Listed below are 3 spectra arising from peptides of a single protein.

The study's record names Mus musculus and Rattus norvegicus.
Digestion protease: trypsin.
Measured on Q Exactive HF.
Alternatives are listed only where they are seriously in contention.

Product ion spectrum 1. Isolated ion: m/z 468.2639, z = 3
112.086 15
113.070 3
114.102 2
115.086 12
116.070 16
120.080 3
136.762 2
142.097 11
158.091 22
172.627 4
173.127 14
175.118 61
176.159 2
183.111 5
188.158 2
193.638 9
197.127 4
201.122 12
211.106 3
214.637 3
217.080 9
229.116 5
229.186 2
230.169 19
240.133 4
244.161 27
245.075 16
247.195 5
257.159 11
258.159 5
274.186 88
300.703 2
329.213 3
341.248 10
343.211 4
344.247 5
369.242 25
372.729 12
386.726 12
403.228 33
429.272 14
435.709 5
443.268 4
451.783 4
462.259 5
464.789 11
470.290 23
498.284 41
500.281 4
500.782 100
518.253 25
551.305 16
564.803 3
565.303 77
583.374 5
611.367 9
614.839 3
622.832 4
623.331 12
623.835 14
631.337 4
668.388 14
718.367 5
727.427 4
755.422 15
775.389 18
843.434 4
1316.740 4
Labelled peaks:
175.118,y1 +R
274.186,y2 +V
403.228,y3 +E
518.253,y4 +D
631.337,y5 +L
718.367,y6 +S
775.389,y7 +G
193.638,b1^2+ +(tmt)-R
258.159,b2^2+ +E
343.211,b4^2+ +LG
386.726,b5^2+ +S
443.268,b6^2+ +L
500.782,b7^2+ +D
565.303,b8^2+ +E
614.839,b9^2+ +V
158.091,y1-17
257.159,y2-17
498.284,b2-17
611.367,b3-17
668.388,b4-17
755.422,b5-17
462.259,precursor-18^3+
173.127,internal-SL-28
183.111,internal-SL-18
201.122,internal-SL
217.080,internal-DE-28
229.116,internal-LD
245.075,internal-DE
112.086,imm. R-17
230.169,cleaved tag
Candidate: (tmt)-RELGSLDEVR - very strong

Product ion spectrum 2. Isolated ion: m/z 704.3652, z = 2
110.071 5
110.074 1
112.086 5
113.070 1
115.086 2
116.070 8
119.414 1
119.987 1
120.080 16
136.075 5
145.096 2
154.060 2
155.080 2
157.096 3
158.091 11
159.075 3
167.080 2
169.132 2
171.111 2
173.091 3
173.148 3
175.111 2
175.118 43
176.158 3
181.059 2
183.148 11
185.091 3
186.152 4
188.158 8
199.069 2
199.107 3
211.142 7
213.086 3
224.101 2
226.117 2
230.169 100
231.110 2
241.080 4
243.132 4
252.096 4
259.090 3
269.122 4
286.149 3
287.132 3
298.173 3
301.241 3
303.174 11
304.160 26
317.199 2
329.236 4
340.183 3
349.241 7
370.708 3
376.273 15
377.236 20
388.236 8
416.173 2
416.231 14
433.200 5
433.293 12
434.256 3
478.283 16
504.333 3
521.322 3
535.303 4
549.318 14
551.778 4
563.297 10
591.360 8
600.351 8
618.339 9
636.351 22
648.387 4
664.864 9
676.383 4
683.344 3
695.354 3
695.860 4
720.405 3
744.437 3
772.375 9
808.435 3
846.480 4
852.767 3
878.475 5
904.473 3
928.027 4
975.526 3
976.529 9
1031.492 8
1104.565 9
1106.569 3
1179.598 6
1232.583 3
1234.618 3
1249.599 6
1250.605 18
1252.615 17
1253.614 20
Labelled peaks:
175.118,y1 +R
304.160,y2 +E
433.200,y3 +E
772.375,y6 +PLE
1031.492,y9 +TAS
377.236,b1 +(tmt)-F
478.283,b2 +T
549.318,b3 +A
636.351,b4 +S
846.480,b6 +PL
975.526,b7 +E
1104.565,b8 +E
158.091,y1-17
286.149,y2-18
287.132,y2-17
416.173,y3-17
618.339,b4-18
349.241,a1
521.322,a3
695.354,precursor-18^2+
695.860,precursor-17^2+
298.173,internal-SPL
340.183,internal-PLE
112.086,imm. R-17
120.080,imm. F
230.169,cleaved tag
Candidate: (tmt)-FTASPLEEER - very strong

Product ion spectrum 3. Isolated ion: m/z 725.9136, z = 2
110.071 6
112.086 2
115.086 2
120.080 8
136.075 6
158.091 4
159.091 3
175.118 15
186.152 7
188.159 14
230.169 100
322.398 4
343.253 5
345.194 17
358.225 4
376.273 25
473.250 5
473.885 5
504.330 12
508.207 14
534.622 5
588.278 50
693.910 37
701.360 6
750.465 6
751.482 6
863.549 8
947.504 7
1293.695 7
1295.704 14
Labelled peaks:
376.273,y1 +K(tmt)
504.330,y2 +Q
750.465,y4 +FV
863.549,y5 +I
345.194,b1 +(tmt)-D
473.250,b2 +Q
588.278,b3 +D
701.360,b4 +I
947.504,b6 +FV
120.080,imm. F
230.169,cleaved tag
Candidate: (tmt)-DQDIFVQK(tmt) - very strong

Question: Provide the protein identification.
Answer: Biliverdin reductase A (Blvra, P46844, Rattus norvegicus).

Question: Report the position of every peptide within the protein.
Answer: RELGSLDEVR (45-54), FTASPLEEER (151-160), DQDIFVQK (253-260).

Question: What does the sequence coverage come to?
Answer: They cover 9% of the protein, 28 of its 295 residues.